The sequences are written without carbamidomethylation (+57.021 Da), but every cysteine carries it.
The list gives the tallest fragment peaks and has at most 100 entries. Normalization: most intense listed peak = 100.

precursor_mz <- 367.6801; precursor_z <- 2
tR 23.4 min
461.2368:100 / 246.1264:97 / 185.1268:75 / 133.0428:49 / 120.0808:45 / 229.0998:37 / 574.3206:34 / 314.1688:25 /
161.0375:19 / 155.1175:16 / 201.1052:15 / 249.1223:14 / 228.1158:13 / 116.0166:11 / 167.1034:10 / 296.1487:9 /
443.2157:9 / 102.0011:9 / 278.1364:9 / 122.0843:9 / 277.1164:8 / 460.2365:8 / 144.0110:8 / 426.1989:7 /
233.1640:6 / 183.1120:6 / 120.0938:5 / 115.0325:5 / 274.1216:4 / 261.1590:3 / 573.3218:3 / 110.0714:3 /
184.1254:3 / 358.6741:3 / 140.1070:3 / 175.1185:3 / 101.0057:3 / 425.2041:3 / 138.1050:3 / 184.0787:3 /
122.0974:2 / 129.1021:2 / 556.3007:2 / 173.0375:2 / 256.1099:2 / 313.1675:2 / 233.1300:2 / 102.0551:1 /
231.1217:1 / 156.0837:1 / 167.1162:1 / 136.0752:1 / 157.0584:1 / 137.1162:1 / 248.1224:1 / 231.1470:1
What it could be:
#1 CLAEGGK [more likely than not, 70%]
Observed mass: 733.346 Da
What each peak is:
m/z 102.0551: imm E
m/z 129.1021: y1-H2O
m/z 133.0428: a1
m/z 185.1268: internal LA
m/z 231.1217: y5 2+
m/z 246.1264: a2
m/z 256.1099: b2-H2O
m/z 261.1590: y3
m/z 274.1216: b2
m/z 314.1688: internal LAE
m/z 358.6741: parent-H2O 2+
m/z 461.2368: y5
m/z 574.3206: y6

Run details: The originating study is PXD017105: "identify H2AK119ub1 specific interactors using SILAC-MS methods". The sample comes from Homo sapiens. Conditions of this sample: strain: HEK293T; material: nuclear extract pull-down; extract: mononucleosome pull-down, in-gel digest; bait: H2AK119ub1 mononucleosome and unmodified H2A mononucleosome mixed. Cleaved with trypsin. Instrument: Q Exactive (fragmentation by HCD).